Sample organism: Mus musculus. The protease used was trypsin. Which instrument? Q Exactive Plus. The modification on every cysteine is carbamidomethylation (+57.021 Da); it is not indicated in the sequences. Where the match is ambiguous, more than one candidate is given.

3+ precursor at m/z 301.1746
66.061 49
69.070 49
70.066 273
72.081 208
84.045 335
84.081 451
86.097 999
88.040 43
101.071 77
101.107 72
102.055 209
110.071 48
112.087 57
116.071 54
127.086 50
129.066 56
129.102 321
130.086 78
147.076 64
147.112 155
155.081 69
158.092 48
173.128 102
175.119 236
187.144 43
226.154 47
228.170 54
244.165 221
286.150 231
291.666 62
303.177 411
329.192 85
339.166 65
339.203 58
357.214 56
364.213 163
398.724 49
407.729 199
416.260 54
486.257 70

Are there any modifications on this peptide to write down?
None.

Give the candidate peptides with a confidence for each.
#1 KVEELQR	98%

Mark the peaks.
{"y1": 175.119, "y2": 303.177, "y3": 416.260, "b2": 228.170, "b3": 357.214, "b4": 486.257, "y1-NH3": 158.092, "y2-NH3": 286.150, "b3-H2O": 339.203, "a1": 101.107, "V immonium": 72.081, "E-H2O immonium": 84.045, "K-NH3 immonium": 84.081, "L/I immonium": 86.097, "Q immonium": 101.071, "E immonium": 102.055, "R-NH3 immonium": 112.087}

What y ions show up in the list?
y1, y2 and y3.

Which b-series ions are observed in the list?
b2, b3 and b4.

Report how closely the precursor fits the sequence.
The m/z calculates to 301.1749, so the error is -1.0 ppm.

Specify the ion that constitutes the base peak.
The peak at m/z 86.097 is L/I immonium: the immonium ion of leucine or isoleucine.